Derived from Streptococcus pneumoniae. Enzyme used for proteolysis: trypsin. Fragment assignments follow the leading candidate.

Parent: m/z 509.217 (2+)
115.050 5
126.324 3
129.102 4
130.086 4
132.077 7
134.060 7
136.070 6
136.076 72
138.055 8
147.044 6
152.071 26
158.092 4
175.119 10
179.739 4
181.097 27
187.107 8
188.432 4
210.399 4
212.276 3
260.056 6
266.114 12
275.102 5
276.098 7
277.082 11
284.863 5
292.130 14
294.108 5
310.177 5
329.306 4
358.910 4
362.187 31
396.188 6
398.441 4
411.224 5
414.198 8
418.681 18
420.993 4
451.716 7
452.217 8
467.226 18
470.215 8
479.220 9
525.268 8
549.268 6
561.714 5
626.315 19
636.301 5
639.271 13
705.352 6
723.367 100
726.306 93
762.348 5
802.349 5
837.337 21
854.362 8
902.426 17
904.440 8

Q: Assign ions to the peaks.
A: 136.076 Imm-Y, 158.092 y1-NH3, 175.119 y1, 275.102 b2-NH3, 292.130 b2, 418.681 y7-H2O(2+), 467.226 y3, 639.271 y5, 726.306 y6, 837.337 y7-NH3, 854.362 y7

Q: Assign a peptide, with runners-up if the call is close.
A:
1. YQSGDYER, high

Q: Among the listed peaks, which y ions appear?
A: y1, y3, y5, y6 and y7.